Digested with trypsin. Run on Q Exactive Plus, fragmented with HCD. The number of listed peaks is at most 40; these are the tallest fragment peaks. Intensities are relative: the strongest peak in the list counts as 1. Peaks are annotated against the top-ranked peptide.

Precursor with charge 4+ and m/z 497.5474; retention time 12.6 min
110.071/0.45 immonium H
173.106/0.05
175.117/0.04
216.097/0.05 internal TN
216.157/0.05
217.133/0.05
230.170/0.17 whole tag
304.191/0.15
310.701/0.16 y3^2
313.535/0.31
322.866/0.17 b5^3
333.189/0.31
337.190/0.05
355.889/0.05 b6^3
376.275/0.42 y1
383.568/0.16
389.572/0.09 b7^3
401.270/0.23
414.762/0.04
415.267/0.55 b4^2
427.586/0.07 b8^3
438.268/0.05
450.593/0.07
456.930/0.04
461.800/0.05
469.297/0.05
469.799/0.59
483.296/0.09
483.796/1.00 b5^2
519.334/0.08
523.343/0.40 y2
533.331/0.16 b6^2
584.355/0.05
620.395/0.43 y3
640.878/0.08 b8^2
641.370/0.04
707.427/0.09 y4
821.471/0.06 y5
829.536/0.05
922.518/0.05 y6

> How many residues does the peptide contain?
12 residues in total.

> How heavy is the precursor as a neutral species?
Taking the proton mass 1.00728 off the m/z and then multiplying by 4 gives 1986.160 Da.

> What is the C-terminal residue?
Lysine [K].

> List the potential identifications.
#1 [TMT6plex]-K[TMT6plex]GGQHVTNSPFK[TMT6plex] (confidence 99%)

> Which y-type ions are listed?
y1, y2, y3, y4, y5 and y6.